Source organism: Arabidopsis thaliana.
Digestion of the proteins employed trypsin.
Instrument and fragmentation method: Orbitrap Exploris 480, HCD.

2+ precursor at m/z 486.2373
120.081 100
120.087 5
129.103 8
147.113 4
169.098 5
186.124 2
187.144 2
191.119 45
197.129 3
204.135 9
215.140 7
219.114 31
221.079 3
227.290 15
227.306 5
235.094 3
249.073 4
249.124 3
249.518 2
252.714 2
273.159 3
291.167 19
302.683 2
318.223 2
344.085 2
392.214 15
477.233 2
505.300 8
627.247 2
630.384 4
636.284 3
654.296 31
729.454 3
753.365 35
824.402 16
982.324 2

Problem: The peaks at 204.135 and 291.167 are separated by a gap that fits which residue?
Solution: The gap equals 87.032 and corresponds to serine (S), which has a residue mass of 87.032.

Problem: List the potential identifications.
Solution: FAVC[Methylthio]LTSGK, probability 99%

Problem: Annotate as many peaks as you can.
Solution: 120.081 is imm(F); 129.103 is y1-H2O; 147.113 is y1; 186.124 is y2-H2O; 187.144 is LT-CO internal; 191.119 is a2; 197.129 is LT-H2O internal; 204.135 is y2; 215.140 is LT internal; 219.114 is b2; 221.079 is VC[Methylthio]-CO internal; 249.073 is VC[Methylthio] internal; 273.159 is y3-H2O; 291.167 is y3; 392.214 is y4; 477.233 is p-H2O++; 505.300 is y5; 636.284 is y6-H2O; 654.296 is y6; 753.365 is y7; 824.402 is y8

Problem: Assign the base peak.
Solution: The peak at m/z 120.081 is assigned to imm(F), which represents the immonium ion of phenylalanine.